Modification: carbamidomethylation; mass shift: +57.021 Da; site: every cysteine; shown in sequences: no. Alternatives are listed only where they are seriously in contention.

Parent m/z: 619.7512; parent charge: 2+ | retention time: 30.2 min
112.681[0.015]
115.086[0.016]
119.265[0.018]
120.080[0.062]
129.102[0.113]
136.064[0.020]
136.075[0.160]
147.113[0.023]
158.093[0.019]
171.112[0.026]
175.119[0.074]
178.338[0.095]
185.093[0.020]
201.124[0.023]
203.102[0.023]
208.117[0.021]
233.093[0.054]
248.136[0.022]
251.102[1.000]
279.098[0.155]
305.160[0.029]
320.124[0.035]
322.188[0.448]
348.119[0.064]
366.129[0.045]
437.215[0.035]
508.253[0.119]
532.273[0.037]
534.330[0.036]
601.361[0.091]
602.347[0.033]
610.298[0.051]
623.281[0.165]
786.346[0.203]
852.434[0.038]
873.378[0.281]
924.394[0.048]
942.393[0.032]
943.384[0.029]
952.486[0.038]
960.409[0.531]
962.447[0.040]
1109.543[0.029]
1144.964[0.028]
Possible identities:
1) DYSSYDADFR (confidence 0.99)
Mods: none
Theoretical neutral mass: 1237.4887 Da
Backbone bonds with an ion: 8 of 9
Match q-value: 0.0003
Order not shown by the fragments: D1-Y2
What each peak is:
imm(F)	120.08
imm(Y)	136.08
y1-NH3	158.09
y1	175.12
a2	251.10
b2	279.10
y2-NH3	305.16
y2	322.19
b3-H2O	348.12
b3	366.13
y3	437.22
y4	508.25
y5	623.28
y6	786.35
y7	873.38
y8-H2O	942.39
y8-NH3	943.38
y8	960.41

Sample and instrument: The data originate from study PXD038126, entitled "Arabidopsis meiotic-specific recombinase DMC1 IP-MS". The sample under study is from Arabidopsis thaliana. Sample conditions: treatment: anti-FLAG immunoprecipitation. Protease: trypsin. The fragmentation method was HCD, and the measurements were made on Orbitrap Fusion Lumos.